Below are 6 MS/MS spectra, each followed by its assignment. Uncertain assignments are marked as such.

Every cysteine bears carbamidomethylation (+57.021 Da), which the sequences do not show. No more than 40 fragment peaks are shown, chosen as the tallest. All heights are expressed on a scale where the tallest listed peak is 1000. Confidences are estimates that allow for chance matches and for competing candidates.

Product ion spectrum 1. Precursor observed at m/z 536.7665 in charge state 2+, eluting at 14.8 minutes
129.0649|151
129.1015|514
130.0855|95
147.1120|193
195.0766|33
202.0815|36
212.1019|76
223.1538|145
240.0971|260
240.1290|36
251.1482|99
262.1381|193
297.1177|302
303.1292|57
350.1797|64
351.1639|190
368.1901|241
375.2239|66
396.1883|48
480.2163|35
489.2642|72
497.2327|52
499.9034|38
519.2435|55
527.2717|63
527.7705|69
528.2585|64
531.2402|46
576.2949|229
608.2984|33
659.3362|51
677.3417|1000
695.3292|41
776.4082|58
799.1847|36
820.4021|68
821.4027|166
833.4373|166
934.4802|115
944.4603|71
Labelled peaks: 129.1015 y1-H2O, 130.0855 y1-NH3, 147.1120 y1, 202.0815 int(SN), 212.1019 a2, 240.0971 b2, 262.1381 y2, 297.1177 b3, 303.1292 int(TSN), 368.1901 a4, 375.2239 y3, 396.1883 b4, 489.2642 y4, 497.2327 b5, 576.2949 y5, 659.3362 y6-H2O, 677.3417 y6, 776.4082 y7, 833.4373 y8, 944.4603 y9-NH3
Peptide matches:
#1 (-18.01)-EQGVTSNLDK (0.75)

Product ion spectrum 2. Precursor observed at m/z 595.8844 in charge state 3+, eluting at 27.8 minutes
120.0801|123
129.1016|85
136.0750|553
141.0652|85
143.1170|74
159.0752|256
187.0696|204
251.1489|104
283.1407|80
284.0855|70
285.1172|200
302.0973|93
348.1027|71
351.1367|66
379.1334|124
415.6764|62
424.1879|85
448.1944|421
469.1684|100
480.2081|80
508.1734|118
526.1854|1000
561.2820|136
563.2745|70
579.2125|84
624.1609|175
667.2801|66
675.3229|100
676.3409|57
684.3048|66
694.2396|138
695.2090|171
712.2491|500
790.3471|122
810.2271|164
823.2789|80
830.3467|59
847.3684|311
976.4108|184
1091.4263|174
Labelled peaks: 120.0801 immonium F, 136.0750 immonium Y, 159.0752 int(GE-CO), 187.0696 int(GE), 251.1489 int(HI), 283.1407 a2, 284.0855 int(DGE-H2O), 285.1172 y2, 302.0973 int(DGE), 348.1027 y6++, 415.6764 b7-NH3++, 424.1879 b7++, 448.1944 b3, 469.1684 y4-H3PO4, 526.1854 y5-H3PO4, 561.2820 b4, 624.1609 y5, 675.3229 b5, 695.2090 y6, 712.2491 y7-H3PO4, 790.3471 b6, 810.2271 y7, 830.3467 b7-NH3, 847.3684 b7, 976.4108 b8, 1091.4263 b9
Peptide matches:
#1 YFHINDGEDAGS(+79.97)DHE (0.95)
PTMs: phosphorylation on S12
Protein match: Large ribosomal subunit protein eL22 (rpl-22, P52819)
Organism: Caenorhabditis elegans

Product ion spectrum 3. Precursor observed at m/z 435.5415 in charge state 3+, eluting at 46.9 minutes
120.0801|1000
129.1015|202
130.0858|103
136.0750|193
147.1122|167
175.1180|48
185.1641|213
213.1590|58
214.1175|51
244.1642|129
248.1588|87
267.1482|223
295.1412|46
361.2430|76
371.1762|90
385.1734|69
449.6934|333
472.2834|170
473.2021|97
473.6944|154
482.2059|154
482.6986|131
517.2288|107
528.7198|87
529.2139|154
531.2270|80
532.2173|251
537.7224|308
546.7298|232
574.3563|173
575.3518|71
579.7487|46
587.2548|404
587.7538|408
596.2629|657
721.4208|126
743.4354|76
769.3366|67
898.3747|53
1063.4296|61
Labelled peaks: 120.0801 immonium F, 129.1015 y1-H2O, 130.0858 y1-NH3, 136.0750 immonium Y, 147.1122 y1, 185.1641 a2, 213.1590 b2, 244.1642 y2, 473.2021 y7-H2O++, 473.6944 y7-NH3++, 482.2059 y7++, 537.7224 y8-H2O++, 546.7298 y8++, 587.2548 y9-H2O++, 587.7538 y9-NH3++, 596.2629 y9++, 769.3366 b6, 898.3747 b7
Peptide matches:
#1 LVELFEEYPK + a calcium ion in place of two protons (+37.947 Da) (site open) (0.90)
Protein match: Large ribosomal subunit protein uL10 (rplp-0, Q93572)
Organism: Caenorhabditis elegans

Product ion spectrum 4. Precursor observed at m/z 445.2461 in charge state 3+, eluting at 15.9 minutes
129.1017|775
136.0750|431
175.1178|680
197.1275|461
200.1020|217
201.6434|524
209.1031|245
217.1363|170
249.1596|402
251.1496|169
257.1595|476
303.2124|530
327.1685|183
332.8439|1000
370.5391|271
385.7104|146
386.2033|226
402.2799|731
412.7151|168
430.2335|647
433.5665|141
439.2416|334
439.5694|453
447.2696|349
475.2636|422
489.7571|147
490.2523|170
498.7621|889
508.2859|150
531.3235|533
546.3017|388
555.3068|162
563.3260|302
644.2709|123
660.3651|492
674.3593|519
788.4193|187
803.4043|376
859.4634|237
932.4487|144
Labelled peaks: 175.1178 y1, 197.1275 a2, 200.1020 int(AQ), 201.6434 y3++, 209.1031 int(HA), 251.1496 int(LH), 257.1595 y4-H2O++, 303.2124 y2, 332.8439 y8+++, 370.5391 y9+++, 385.7104 y6-H2O++, 386.2033 y6-NH3++, 402.2799 y3, 430.2335 y7++, 439.2416 prec-H2O+++, 439.5694 prec-NH3+++, 447.2696 a4, 475.2636 b4, 489.7571 y8-H2O++, 490.2523 y8-NH3++, 498.7621 y8++, 531.3235 y4, 546.3017 b5, 555.3068 y9++, 660.3651 y5, 674.3593 b6, 788.4193 y6, 803.4043 b7, 859.4634 y7, 932.4487 b8
Peptide matches:
#1 (-18.01)-ELLHAQEEVKR (0.75)

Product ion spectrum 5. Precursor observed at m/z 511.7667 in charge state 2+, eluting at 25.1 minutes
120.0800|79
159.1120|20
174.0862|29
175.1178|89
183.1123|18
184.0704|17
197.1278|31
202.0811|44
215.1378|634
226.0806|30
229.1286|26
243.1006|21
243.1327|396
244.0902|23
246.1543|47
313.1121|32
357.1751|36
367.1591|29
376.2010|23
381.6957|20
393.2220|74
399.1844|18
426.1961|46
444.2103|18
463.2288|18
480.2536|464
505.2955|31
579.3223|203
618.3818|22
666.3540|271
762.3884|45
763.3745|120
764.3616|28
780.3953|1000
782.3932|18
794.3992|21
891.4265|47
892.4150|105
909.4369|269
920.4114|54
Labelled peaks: 120.0800 immonium F, 174.0862 int(NS-CO), 175.1178 y1, 184.0704 int(NS-H2O), 202.0811 int(NS), 215.1378 a2, 226.0806 int(EN-H2O), 229.1286 y2-NH3, 243.1327 b2, 244.0902 int(EN), 246.1543 y2, 357.1751 b3, 381.6957 y7-H2O++, 393.2220 y3, 426.1961 b4-H2O, 444.2103 b4, 463.2288 y4-NH3, 480.2536 y4, 579.3223 y5, 666.3540 y6, 762.3884 y7-H2O, 763.3745 y7-NH3, 780.3953 y7, 891.4265 y8-H2O, 892.4150 y8-NH3, 909.4369 y8
Peptide matches:
#1 LENSVSFAR (0.99)
PTMs: none
Protein match: Clustered mitochondria protein homolog (clu-1, P34466)
Organism: Caenorhabditis elegans

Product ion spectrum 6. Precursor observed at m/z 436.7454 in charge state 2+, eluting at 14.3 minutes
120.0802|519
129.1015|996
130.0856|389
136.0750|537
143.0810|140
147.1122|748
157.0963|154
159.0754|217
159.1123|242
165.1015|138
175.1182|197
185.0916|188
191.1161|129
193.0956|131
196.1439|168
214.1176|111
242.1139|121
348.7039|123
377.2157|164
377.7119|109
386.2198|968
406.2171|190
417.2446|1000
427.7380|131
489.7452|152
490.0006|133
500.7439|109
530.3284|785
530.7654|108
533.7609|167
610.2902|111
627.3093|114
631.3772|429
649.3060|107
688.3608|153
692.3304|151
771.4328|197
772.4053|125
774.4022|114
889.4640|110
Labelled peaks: 129.1015 y1-H2O, 130.0856 y1-NH3, 147.1122 y1, 157.0963 int(T(-18.01)T-CO), 159.0754 b2, 185.0916 int(T(-18.01)T), 214.1176 a3, 242.1139 b3, 348.7039 y7-H2O++, 377.2157 y8-H2O++, 377.7119 y8-NH3++, 386.2198 y8++, 417.2446 y4, 427.7380 prec-H2O++, 530.3284 y5, 627.3093 b7, 631.3772 y6, 771.4328 y8
Peptide matches:
#1 TGT(-18.01)TIGNVK (0.85)
PTMs: dehydration on T3
Protein match: Malate dehydrogenase, cytoplasmic (mdh-1, Q9UAV5)
Organism: Caenorhabditis elegans

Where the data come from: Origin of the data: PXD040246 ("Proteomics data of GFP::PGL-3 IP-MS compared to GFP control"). Derived from Caenorhabditis elegans. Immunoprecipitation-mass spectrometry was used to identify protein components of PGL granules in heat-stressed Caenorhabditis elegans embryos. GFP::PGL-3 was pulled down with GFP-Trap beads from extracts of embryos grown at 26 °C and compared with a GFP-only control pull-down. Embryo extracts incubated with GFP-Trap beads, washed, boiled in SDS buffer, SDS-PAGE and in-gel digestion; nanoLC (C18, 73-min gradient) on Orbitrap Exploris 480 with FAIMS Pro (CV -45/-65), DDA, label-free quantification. The sample: material: embryos; treatment: heat stress (26 °C); extract: GFP-Trap immunoprecipitation. The digesting enzyme was trypsin. The spectra come from Orbitrap Exploris 480, and fragmentation was by HCD.